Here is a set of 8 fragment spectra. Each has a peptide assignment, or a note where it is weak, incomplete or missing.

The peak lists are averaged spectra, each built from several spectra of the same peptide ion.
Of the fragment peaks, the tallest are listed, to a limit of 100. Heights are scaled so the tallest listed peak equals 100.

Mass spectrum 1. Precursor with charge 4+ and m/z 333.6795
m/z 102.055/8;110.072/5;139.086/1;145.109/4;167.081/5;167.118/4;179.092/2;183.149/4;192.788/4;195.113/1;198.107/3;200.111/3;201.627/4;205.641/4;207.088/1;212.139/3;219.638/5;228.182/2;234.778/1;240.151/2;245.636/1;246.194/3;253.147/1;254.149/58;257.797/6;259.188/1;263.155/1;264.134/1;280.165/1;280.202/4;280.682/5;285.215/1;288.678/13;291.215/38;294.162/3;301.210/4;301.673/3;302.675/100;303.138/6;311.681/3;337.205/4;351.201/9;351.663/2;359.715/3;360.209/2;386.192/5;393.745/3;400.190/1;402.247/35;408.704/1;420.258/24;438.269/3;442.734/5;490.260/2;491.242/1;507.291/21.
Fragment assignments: y1 (291.215); y2 (420.258); y3 (507.291); y3(2+) (254.149); y4(2+) (302.675); y2-H2O (402.247); y2-H2O(2+) (201.627); y3-NH3 (490.260); y3-NH3(2+) (245.636); y4-NH3(2+) (294.162); imm(E) (102.055); tag ion (145.109)
Sequence: [iTRAQ4plex]-FRLS[Phospho]PSEK[iTRAQ4plex]
Match probability: 90%
Competing matches: none
Modified residues: an iTRAQ 4-plex tag on the N-terminus, phosphorylation on S4 and an iTRAQ 4-plex tag on K8
Elemental formula: C51[13C]6H95N14[15N]2O18P
Matched intensity: 67%
Backbone bonds with an ion: 4 of 7

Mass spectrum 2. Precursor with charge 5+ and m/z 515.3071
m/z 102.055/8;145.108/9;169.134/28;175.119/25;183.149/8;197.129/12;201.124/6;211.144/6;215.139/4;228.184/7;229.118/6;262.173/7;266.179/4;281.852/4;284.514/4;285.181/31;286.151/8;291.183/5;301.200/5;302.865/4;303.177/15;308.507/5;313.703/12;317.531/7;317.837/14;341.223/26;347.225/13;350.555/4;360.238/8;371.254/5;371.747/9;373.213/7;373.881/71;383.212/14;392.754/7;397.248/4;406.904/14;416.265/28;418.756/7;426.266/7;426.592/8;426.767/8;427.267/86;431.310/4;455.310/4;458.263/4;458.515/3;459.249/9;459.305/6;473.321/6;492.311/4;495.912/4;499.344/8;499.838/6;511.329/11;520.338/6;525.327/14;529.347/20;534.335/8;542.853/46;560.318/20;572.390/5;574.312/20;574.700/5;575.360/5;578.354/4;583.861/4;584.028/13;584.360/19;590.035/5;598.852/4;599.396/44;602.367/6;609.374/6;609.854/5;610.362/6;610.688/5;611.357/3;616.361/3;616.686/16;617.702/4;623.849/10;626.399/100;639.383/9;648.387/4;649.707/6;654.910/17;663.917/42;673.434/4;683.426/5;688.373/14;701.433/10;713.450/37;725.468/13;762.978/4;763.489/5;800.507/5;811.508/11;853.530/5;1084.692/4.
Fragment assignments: y1 (175.119); y2 (303.177); y3 (416.265); y4 (529.347); y5 (626.399); y5(2+) (313.703); y6 (725.468); y7(2+) (499.344); y8 (1084.692); y8(2+) (542.853); y9(2+) (599.396); y10(2+) (663.917); y11(2+) (713.450); y12(2+) (762.978); y13(2+) (811.508); b2(2+) (266.179); b4(2+) (392.754); b4(3+) (262.173); b5(3+) (317.837); b7(2+) (574.312); b7(3+) (383.212); b8(2+) (623.849); b9(2+) (688.373); b9(3+) (459.249); b12(3+) (616.686); b13(3+) (649.707); y2-NH3 (286.151); y4-H2O (511.329); y5-NH3 (609.374); y8-NH3(2+) (534.335); y10-H2O(2+) (654.910); b5-H3PO4 (853.530); b5-H3PO4(2+) (427.267); b7-H3PO4(2+) (525.327); b9-H3PO4(2+) (639.383); internal PV-CO (169.134); internal PL-CO (183.149); internal PV (197.129); internal LS (201.124); internal PL (211.144); internal VE (229.118); internal SK[iTRAQ4plex] (360.238); internal LSK[iTRAQ4plex]-H2O (455.310); internal SK[iTRAQ4plex]V (459.305); internal LSK[iTRAQ4plex] (473.321); internal LSK[iTRAQ4plex]V (572.390); internal ELSK[iTRAQ4plex] (602.367); imm(E) (102.055); tag ion (145.108); y7(2+) M+1 (499.838); y12(2+) M+1 (763.489)
Sequence: [iTRAQ4plex]-NK[iTRAQ4plex]PRS[Phospho]PVVELSK[iTRAQ4plex]VPLIQR
Match probability: 99%
Competing matches: none
Modified residues: an iTRAQ 4-plex tag on the N-terminus, an iTRAQ 4-plex tag on K2, phosphorylation on S5 and an iTRAQ 4-plex tag on K12
Elemental formula: C104[13C]9H199N31[15N]3O31P
Matched intensity: 66%
Backbone bonds with an ion: 15 of 17

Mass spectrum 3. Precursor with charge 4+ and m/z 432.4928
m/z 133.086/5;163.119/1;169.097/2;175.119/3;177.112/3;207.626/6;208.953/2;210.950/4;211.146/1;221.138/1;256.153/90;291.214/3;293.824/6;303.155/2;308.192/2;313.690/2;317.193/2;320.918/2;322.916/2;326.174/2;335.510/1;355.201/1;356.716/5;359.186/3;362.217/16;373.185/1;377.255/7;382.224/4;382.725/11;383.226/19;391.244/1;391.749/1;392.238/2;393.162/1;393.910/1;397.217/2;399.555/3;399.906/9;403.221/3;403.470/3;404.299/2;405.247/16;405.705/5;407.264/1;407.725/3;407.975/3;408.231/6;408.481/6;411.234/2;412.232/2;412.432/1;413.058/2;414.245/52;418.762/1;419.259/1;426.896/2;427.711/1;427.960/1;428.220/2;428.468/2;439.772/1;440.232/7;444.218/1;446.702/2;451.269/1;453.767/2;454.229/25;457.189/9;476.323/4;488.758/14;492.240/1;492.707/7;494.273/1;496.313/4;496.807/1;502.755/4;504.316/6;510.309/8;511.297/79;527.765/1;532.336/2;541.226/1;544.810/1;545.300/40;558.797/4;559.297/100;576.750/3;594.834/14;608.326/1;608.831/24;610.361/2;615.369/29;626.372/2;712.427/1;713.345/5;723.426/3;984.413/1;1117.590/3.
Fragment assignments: y1 (175.119); y3 (317.193); y4 (414.245); y4(2+) (207.626); y5 (511.297); y5(2+) (256.153); y6 (610.361); b2 (532.336); b3 (713.345); b4(2+) (405.705); b5(2+) (454.229); b6(2+) (502.755); b7 (1117.590); b7(2+) (559.297); b8(2+) (608.831); y4-NH3 (397.217); y5-NH3 (494.273); b3-H3PO4 (615.369); b3-H3PO4(2+) (308.192); b4-H3PO4 (712.427); b4-H3PO4(2+) (356.716); b6-H3PO4(2+) (453.767); b7-H3PO4(2+) (510.309); internal PA (169.097); internal PL (211.146); internal PPPL (405.247); internal PPLV (407.264); internal PPPLV (504.316)
Sequence: [iTRAQ4plex]-K[iTRAQ4plex]DT[Phospho]PPPLVPPAAR
Match probability: 99%
Competing matches: none
Modified residues: an iTRAQ 4-plex tag on the N-terminus, an iTRAQ 4-plex tag on K1 and phosphorylation on T3
Elemental formula: C70[13C]6H128N19[15N]2O22P
Matched intensity: 63%
Backbone bonds with an ion: 10 of 12

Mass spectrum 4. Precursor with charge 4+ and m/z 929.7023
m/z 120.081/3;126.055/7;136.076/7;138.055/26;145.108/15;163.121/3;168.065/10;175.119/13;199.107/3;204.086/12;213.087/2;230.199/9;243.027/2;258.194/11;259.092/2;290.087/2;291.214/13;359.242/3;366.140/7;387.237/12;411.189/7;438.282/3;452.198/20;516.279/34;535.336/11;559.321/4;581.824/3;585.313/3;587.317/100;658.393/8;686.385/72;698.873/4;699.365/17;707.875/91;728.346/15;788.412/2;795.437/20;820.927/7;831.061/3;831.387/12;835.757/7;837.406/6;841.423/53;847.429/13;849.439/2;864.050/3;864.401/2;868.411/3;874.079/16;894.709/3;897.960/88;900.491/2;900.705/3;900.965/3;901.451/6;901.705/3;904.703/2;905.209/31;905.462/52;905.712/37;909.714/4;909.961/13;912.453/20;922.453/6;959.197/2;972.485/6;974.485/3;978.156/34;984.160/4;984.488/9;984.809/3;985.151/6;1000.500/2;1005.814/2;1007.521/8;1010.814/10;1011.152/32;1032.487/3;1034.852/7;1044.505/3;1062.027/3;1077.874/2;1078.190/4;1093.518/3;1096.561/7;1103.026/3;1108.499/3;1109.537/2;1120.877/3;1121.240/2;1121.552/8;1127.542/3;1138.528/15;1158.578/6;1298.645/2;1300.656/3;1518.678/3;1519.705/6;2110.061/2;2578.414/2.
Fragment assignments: y1 (175.119); y7 (795.437); y9 (1007.521); y13(2+) (707.875); y17(2+) (897.960); y25(3+) (874.079); y29(3+) (1010.814); b1 (258.194); b2 (387.237); b3 (516.279); b4 (587.317); b5 (686.385); b9 (1096.561); b14(2+) (820.927); b15(2+) (849.439); y12-NH3 (1300.656); y13-H2O(2+) (698.873); y13-NH3(2+) (699.365); a1 (230.199); a2 (359.242); a4 (559.321); a5 (658.393); prec-H3PO4(4+) (905.209); internal PT (199.107); internal PD (213.087); internal EE (259.092); internal PTPD (411.189); imm(F) (120.081); imm(Y) (136.076); tag ion (145.108); prec-H3PO4(4+) M+1 (905.462); prec-H3PO4(4+) M+2 (905.712); y29(3+) M+1 (1011.152)
Sequence: [iTRAQ4plex]-LEEAVPTPDPFRGSGGS[Phospho]PGPEPPGRPDGSSLLYR
Match probability: 80%
Competing matches: [iTRAQ4plex]-LEEAVPTPDPFRGS[Phospho]GGSPGPEPPGRPDGSSLLYR - 5%

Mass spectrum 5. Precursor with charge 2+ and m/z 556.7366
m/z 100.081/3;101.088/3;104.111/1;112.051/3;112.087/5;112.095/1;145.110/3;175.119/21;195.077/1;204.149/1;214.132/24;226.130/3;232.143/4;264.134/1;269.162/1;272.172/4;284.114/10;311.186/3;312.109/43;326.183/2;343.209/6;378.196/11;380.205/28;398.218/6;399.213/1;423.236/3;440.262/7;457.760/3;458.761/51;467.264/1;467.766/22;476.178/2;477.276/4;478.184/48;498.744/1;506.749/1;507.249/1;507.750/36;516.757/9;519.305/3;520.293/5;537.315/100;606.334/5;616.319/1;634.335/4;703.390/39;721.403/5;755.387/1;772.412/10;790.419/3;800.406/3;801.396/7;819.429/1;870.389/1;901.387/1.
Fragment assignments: y1 (175.119); y3 (343.209); y4 (440.262); y5 (537.315); y5(2+) (269.162); b1 (312.109); y3-NH3 (326.183); y4-NH3 (423.236); y5-NH3 (520.293); y6-H3PO4 (606.334); y7-H3PO4 (703.390); b2-H3PO4 (311.186); b3-H3PO4 (478.184); a1 (284.114); prec-H3PO4(2+) (507.750); imm(R-NH3) (112.087); tag ion (145.110)
Sequence: [iTRAQ4plex]-S[Phospho]PS[Phospho]PPPAR
Match probability: 99%
Competing matches: none
Modified residues: an iTRAQ 4-plex tag on the N-terminus, phosphorylation on S1 and phosphorylation on S3
Elemental formula: C39[13C]3H71N12[15N]O18P2
Matched intensity: 59%
Backbone bonds with an ion: 5 of 7

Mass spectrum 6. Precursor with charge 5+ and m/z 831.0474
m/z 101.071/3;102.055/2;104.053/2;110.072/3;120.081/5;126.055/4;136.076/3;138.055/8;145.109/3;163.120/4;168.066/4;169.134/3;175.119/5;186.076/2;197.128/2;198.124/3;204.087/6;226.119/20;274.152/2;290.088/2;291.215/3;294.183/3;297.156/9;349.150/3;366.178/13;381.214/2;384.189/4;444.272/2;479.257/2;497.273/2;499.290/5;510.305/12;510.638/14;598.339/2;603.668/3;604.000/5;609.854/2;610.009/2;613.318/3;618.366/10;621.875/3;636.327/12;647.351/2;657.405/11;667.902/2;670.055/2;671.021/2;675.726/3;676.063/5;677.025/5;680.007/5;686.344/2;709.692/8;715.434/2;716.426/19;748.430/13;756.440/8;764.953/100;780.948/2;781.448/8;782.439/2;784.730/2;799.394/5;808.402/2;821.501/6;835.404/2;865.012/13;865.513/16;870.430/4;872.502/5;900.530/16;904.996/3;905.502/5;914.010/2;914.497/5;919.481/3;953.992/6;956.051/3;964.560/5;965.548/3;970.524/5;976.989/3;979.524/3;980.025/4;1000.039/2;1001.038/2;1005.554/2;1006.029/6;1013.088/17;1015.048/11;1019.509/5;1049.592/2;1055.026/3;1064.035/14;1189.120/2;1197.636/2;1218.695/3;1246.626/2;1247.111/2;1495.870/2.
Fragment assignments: y1 (175.119); y5 (657.405); y10(2+) (618.366); y11(2+) (667.902); y12(2+) (716.426); y13(2+) (764.953); y13(3+) (510.305); y14(2+) (821.501); y15(2+) (865.012); y16(2+) (900.530); y17(2+) (964.560); y18(2+) (1013.088); y18(3+) (675.726); b1 (274.152); b9(2+) (621.875); b14(2+) (919.481); b14(3+) (613.318); b17(2+) (1064.035); b17(3+) (709.692); b19(3+) (784.730); b20(3+) (808.402); y10-NH3 (1218.695); y10-NH3(2+) (609.854); y13-NH3(2+) (756.440); y17-NH3(2+) (956.051); b12-H3PO4(2+) (748.430); b15-H3PO4(2+) (914.010); b15-H2O(2+) (953.992); b16-H3PO4(2+) (979.524); b16-H2O(2+) (1019.509); b17-H3PO4(2+) (1015.048); b17-H2O(2+) (1055.026); b21-H2O(2+) (1246.626); b21-NH3(2+) (1247.111); internal PV-CO (169.134); internal PV (197.128); internal PQ-CO (198.124); internal PQ (226.119); internal PPV (294.183); internal APQ (297.156); internal PQAS (384.189); internal PQASL (497.273); imm(Q) (101.071); imm(E) (102.055); imm(M) (104.053); imm(F) (120.081); tag ion (145.109); y13(3+) M+1 (510.638); y18(3+) M+1 (676.063); y15(2+) M+1 (865.513); b16-H3PO4(2+) M+1 (980.025)
Sequence: [iTRAQ4plex]-ELAGAK[iTRAQ4plex]VERPSS[Phospho]PFSMAPQASLPPVPPRLDLLQQR
Match probability: 80%
Competing matches: [iTRAQ4plex]-ELAGAK[iTRAQ4plex]VERPS[Phospho]SPFSMAPQASLPPVPPRLDLLQQR - 15%

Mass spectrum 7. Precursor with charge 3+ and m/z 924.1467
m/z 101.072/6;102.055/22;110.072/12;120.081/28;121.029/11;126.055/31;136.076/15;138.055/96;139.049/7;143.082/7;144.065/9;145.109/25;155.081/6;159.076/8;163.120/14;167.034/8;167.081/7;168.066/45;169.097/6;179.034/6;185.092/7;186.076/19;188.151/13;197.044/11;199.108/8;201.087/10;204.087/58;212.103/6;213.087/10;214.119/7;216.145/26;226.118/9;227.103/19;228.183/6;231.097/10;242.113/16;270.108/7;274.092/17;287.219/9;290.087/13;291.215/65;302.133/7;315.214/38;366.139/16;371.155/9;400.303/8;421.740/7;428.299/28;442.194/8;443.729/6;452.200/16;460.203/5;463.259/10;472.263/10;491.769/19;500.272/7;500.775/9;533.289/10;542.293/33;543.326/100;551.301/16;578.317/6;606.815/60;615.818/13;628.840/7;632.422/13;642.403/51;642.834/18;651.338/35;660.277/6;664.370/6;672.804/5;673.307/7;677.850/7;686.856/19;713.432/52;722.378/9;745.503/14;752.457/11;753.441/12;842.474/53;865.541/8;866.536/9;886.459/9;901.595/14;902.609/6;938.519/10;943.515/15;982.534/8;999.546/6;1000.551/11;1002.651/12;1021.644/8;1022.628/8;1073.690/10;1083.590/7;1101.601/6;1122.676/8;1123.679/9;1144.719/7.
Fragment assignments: b1 (216.145); b2 (315.214); b3 (428.299); b4 (543.326); b5 (642.403); b6 (713.432); b7 (842.474); b8 (943.515); b9 (1000.551); b10 (1101.601); b9-H2O (982.534); b10-H2O (1083.590); a1 (188.151); a2 (287.219); a3 (400.303); internal AET (302.133); imm(E) (102.055); imm(F) (120.081); tag ion (145.109)
Sequence: [iTRAQ4plex]-AVLDVAETGTEGVAATGVNFRILS[Phospho]R
Match probability: 65%
Competing matches: [iTRAQ4plex]-AVLDVAETGTEGVAAT[Phospho]GVNFRILSR - 25%

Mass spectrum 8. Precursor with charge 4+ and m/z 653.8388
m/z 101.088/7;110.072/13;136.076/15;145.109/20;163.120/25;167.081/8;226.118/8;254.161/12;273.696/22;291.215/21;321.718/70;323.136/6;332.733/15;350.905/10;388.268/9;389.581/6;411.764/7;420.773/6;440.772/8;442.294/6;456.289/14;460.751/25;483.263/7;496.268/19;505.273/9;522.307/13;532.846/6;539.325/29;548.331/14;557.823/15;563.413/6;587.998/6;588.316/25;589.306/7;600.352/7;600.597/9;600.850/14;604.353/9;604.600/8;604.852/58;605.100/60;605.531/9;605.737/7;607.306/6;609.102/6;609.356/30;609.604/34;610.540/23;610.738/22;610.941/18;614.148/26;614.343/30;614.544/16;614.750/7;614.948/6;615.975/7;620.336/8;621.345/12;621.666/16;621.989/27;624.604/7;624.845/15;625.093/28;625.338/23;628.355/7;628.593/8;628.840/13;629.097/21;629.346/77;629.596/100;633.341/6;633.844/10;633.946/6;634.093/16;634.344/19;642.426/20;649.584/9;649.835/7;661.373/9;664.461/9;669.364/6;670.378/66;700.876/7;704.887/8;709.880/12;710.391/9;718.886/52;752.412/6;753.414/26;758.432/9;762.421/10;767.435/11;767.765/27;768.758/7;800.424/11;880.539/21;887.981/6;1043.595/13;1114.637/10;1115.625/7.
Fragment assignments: y1 (291.215); y2 (563.413); y3 (664.461); y3(2+) (332.733); y5 (880.539); y5(2+) (440.772); y6 (1043.595); y6(2+) (522.307); y7 (1114.637); y7(2+) (557.823); y9(2+) (670.378); b6(2+) (505.273); y2-NH3(2+) (273.696); y9-H2O(2+) (661.373); y10-H3PO4(2+) (704.887); y11-H3PO4(2+) (753.414); y14-H3PO4(2+) (887.981); b3-H3PO4 (642.426); b3-H3PO4(2+) (321.718); b5-H3PO4(2+) (420.773); b5-H2O(2+) (460.751); b6-H3PO4(2+) (456.289); b6-H2O(2+) (496.268); b8-H3PO4(2+) (588.316); b10-H3PO4(2+) (700.876); prec-H3PO4(4+) (629.346); prec-NH3(4+) (649.584); imm(Y) (136.076); tag ion (145.109); prec-H3PO4(4+) M+1 (629.596); prec-NH3(4+) M+1 (649.835); y7 M+1 (1115.625)
Sequence: [iTRAQ4plex]-RK[iTRAQ4plex]S[Phospho]PTAPS[Phospho]PQAYSETK[iTRAQ4plex]K[iTRAQ4plex]
Match probability: 98%
Competing matches: none
Modified residues: an iTRAQ 4-plex tag on the N-terminus, an iTRAQ 4-plex tag on K2, phosphorylation on S3, phosphorylation on S8, an iTRAQ 4-plex tag on K16 and an iTRAQ 4-plex tag on K17
Elemental formula: C97[13C]12H184N28[15N]4O37P2
Matched intensity: 41%
Backbone bonds with an ion: 8 of 16

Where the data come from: Origin (species): Mus musculus. Fragmented by HCD.